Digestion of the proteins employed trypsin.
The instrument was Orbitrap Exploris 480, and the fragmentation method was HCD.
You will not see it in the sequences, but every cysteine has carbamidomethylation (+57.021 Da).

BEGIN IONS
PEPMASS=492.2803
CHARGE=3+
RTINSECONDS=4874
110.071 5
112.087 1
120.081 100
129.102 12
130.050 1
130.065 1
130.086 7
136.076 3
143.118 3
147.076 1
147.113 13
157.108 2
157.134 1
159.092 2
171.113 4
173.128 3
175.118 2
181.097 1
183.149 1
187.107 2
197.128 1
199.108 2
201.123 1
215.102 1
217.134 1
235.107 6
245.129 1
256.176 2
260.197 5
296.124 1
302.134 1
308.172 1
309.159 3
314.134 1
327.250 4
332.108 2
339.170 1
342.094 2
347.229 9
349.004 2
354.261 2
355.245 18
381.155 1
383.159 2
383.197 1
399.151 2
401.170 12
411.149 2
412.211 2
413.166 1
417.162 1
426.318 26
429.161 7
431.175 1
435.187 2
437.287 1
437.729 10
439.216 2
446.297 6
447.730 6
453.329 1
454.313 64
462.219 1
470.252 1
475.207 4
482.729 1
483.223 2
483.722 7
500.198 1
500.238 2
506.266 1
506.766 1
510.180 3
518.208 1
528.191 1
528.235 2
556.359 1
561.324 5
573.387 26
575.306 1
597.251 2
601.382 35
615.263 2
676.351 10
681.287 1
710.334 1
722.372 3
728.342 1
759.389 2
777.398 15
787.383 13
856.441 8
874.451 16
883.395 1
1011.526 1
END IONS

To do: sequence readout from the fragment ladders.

The precursor's neutral mass is 1473.819 Da, given m/z 492.2803 and charge 3+.

The y series is read from the C-terminus and starts from water plus a proton (19.018):
y1 147.113: +128.095 = K
y2 260.197: +113.084 = L/I
y3 347.229: +87.032 = S
y4 446.297: +99.068 = V
y5 561.324: +115.027 = D
y6 676.351: +115.027 = D
y7 777.398: +101.047 = T
y8 874.451: +97.053 = P
How far from the last y ion to MH+? 600.38 = a gap of unknown composition

b series, read from the N-terminus, beginning at a proton (1.007):
b2 256.176: +255.169 = possibly R + V (order not shown)
b3 355.245: +99.069 = V
b4 454.313: +99.068 = V
b5 601.382: +147.069 = F

Putting the steps together: (255.169 Da)VVFPTDDVSLK. This is not a full sequence. Each L may be isoleucine.

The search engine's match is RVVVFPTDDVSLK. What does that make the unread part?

- RV: calculated 255.170, observed 255.169
The peptide's calculated mass is 1473.819 Da.

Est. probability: 99%
Assignments: [(112.087, "immonium R-NH3"), (120.081, "b2-NH3^2"), (129.102, "y1-H2O"), (130.086, "y1-NH3"), (147.113, "y1"), (171.113, "int PT-CO"), (173.128, "int SL-CO"), (181.097, "int PT-H2O"), (187.107, "int VS"), (199.108, "int PT"), (201.123, "int SL"), (215.102, "int DV"), (217.134, "int FP-CO"), (245.129, "int FP"), (256.176, "b2"), (260.197, "y2"), (296.124, "int PTD-H2O"), (302.134, "int DVS"), (314.134, "int PTD"), (327.250, "a3"), (332.108, "int TDD"), (347.229, "y3"), (355.245, "b3"), (417.162, "int DDVS"), (426.318, "a4"), (429.161, "int PTDD"), (431.175, "int TDDV"), (437.287, "b4-NH3"), (437.729, "y8^2"), (446.297, "y4"), (454.313, "b4"), (506.266, "b9-H2O^2"), (506.766, "b9-H2O^2 isotope"), (561.324, "y5"), (573.387, "a5"), (601.382, "b5"), (615.263, "int PTDDVS"), (676.351, "y6"), (759.389, "y7-H2O"), (777.398, "y7"), (856.441, "y8-H2O"), (874.451, "y8"), (1011.526, "b9-H2O")]